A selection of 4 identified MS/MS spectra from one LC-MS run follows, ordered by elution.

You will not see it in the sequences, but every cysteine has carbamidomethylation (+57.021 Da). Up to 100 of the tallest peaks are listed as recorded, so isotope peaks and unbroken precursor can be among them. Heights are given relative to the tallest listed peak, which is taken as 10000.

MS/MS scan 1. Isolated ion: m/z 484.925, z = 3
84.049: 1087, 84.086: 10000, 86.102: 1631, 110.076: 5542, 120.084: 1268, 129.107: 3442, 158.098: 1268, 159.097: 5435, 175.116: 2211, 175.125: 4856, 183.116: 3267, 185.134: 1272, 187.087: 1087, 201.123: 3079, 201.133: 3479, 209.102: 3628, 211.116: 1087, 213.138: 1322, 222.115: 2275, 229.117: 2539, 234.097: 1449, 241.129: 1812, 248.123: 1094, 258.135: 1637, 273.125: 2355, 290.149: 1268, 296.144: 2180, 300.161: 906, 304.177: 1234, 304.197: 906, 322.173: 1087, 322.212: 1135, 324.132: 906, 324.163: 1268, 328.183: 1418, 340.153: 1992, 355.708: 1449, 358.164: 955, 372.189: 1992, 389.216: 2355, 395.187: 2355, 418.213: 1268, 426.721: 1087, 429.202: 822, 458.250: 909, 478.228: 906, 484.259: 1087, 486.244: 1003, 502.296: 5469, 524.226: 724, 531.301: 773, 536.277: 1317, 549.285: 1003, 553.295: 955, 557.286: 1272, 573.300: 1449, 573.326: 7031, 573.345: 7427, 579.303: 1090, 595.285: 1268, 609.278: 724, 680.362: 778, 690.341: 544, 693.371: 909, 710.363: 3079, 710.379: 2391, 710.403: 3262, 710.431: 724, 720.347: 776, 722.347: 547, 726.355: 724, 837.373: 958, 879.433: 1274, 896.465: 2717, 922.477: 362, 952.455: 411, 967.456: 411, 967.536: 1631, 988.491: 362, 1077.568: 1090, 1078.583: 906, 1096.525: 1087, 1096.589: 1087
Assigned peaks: 175.116 y1 +R, 290.149 y2 +D, 389.216 y3 +V, 502.296 y4 +L, 573.345 y5 +A, 710.403 y6 +H, 355.708 y6++, 896.465 y7 +W, 967.536 y8 +A, 1096.525 y9 +E, 258.135 b2 +KE, 557.286 b5 +VEA, 372.189 b6++ +W, 158.098 y1-NH3, 273.125 y2-NH3, 693.371 y6-NH3, 879.433 y7-NH3, 726.355 b6-NH3, 573.300 b10-H2O++, 328.183 internal LVD, 340.153 internal EVE-H2O, 358.164 internal EVE, 395.187 internal AWH, 429.202 internal EVEA, 524.226 internal EAWH
Putative peptide: KEVEAWHALVDR 0.99
Matched intensity: 32%
Backbone bonds with an ion: 10 of 11
Protein: Small ribosomal subunit protein bS6 (rpsF, P56013)
Residues: 97-108
Observed mass: 1451.753 Da
Order not shown by the fragments: K1-E2

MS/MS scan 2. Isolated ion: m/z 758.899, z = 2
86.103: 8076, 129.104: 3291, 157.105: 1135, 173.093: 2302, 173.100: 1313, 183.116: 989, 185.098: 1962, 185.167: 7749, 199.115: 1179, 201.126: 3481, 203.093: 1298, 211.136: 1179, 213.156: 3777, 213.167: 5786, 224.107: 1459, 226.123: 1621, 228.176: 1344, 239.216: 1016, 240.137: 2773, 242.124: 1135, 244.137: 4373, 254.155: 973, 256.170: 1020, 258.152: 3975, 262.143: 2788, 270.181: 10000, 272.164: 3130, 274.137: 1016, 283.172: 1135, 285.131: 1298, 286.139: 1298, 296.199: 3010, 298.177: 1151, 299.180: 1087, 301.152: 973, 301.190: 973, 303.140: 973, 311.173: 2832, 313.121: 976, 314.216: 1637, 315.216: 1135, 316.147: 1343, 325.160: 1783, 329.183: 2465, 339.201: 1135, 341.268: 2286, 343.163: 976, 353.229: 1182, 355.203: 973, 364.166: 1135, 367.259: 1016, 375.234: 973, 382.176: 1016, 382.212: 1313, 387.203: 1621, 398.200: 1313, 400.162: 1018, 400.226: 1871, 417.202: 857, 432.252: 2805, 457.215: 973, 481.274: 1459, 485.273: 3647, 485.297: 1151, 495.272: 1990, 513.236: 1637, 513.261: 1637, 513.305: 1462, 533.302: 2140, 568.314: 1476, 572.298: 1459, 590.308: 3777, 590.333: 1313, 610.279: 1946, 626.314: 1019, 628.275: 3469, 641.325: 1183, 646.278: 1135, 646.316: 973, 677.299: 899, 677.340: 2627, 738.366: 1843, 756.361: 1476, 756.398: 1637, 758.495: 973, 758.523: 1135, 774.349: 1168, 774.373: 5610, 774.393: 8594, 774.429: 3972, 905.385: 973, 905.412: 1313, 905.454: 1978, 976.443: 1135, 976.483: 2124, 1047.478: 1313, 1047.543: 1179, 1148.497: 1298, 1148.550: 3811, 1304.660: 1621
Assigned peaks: 262.143 y2 +DK, 375.234 y3 +L, 432.252 y4 +G, 533.302 y5 +T, 590.308 y6 +G, 677.340 y7 +S, 774.393 y8 +P, 905.454 y9 +M, 976.483 y10 +A, 1047.543 y11 +A, 1148.550 y12 +T, 1304.660 y14 +GV, 213.156 b2 +IV, 270.181 b3 +G, 129.104 y1-H2O, 244.137 y2-H2O, 572.298 y6-H2O, 756.398 y8-H2O, 185.167 a2, 254.155 internal VTA-H2O, 256.170 internal VGV, 272.164 internal VTA, 286.139 internal GLD, 329.183 internal GVTA, 343.163 internal PSGT
Putative peptide: IVGVTAAMPSGTGLDK 0.99
Matched intensity: 37%
Backbone bonds with an ion: 13 of 15
Protein: 1-deoxy-D-xylulose-5-phosphate synthase (dxs, O25121)
Residues: 329-344
Observed mass: 1515.783 Da
Order not shown by the fragments: I1-V2, D15-K16

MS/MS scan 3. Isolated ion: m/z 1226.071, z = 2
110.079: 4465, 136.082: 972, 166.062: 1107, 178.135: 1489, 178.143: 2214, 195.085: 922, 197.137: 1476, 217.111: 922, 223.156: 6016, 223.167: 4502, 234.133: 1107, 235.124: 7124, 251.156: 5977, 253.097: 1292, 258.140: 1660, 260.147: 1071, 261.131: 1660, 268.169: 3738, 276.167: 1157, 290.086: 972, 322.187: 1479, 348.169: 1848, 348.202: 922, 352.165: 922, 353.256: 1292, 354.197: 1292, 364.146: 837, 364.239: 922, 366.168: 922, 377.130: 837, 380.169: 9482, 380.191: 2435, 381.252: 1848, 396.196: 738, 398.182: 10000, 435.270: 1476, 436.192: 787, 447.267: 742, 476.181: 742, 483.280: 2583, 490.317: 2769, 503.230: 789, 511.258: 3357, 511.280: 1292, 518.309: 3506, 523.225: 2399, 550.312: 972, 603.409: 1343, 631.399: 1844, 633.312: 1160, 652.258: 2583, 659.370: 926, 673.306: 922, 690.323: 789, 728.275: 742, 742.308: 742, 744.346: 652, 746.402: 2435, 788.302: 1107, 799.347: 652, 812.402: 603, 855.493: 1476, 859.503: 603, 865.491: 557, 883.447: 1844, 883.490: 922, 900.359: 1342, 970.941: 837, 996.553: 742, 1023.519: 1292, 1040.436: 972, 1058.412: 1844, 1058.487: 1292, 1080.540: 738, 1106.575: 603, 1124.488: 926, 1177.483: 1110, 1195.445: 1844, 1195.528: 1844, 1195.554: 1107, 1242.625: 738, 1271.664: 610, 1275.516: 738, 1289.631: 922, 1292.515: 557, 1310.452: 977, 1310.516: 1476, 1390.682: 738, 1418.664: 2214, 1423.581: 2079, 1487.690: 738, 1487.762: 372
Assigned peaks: 436.192 y3 +CEK, 523.225 y4 +S, 652.258 y5 +E, 799.347 y6 +F, 900.359 y7 +T, 1058.412 y9 +GT, 1195.528 y10 +H, 1310.516 y11 +D, 1423.581 y12 +L, 970.941 y17++, 261.131 b2 +YP, 398.182 b3 +H, 511.258 b4 +I, 258.140 y2-H2O, 1040.436 y9-H2O, 1177.483 y10-H2O, 1292.515 y11-H2O, 380.169 b3-H2O, 268.169 internal PVA, 322.187 internal ALH, 348.202 internal PHI, 364.146 internal FES, 364.239 internal LHL, 381.252 internal IPVA, 435.270 internal ALHL, 447.267 internal HIPV, 503.230 internal HLDH, 518.309 internal PVALH
Putative peptide: YPHIPVALHLDHGTTFESCEK 0.99
Matched intensity: 39%
Backbone bonds with an ion: 12 of 20
Protein: Fructose-bisphosphate aldolase (fba, P56109)
Residues: 72-92
Observed mass: 2450.127 Da
Order not shown by the fragments: Y1-P2, P5-H9, G13-T14, C19-K21

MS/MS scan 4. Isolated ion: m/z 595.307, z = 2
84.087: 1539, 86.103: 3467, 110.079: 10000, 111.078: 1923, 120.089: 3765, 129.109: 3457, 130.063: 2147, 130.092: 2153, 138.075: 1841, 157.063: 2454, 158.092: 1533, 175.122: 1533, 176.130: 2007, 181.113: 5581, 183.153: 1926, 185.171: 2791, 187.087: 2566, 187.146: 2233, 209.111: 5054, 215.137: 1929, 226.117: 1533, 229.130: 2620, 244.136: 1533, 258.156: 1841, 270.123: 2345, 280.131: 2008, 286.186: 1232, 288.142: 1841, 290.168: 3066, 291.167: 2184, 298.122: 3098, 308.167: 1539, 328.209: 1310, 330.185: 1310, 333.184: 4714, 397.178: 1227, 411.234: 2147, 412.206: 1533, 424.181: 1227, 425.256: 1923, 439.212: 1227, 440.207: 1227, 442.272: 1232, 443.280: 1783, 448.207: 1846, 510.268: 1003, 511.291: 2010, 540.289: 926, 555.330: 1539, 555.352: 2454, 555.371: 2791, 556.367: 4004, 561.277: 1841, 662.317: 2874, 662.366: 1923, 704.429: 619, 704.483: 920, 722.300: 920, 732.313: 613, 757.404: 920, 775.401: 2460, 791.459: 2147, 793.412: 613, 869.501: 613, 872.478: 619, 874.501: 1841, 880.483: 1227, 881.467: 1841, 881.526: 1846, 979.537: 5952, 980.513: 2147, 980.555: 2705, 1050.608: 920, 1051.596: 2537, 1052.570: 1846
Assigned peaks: 333.184 y3 +GEK, 448.207 y4 +D, 561.277 y5 +L, 662.317 y6 +T, 775.401 y7 +I, 874.501 y8 +V, 757.404 y7-H2O, 298.122 b2-H2O, 397.178 b3-H2O, 510.268 b4-H2O, 288.142 a2
Putative peptide: EWVITLDGEK 0.90
Matched intensity: 15%
Backbone bonds with an ion: 6 of 9
Observed mass: 1188.599 Da
Order not shown by the fragments: E1-W2, G8-K10

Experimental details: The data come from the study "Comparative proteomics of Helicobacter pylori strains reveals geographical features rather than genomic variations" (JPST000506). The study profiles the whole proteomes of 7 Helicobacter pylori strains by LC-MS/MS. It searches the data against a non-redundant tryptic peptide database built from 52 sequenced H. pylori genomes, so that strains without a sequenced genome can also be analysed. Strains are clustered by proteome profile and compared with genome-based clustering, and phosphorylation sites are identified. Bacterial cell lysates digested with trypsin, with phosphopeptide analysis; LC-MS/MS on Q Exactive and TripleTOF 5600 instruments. Recorded for this sample: organism: Helicobacter pylori. The digest was prepared with trypsin.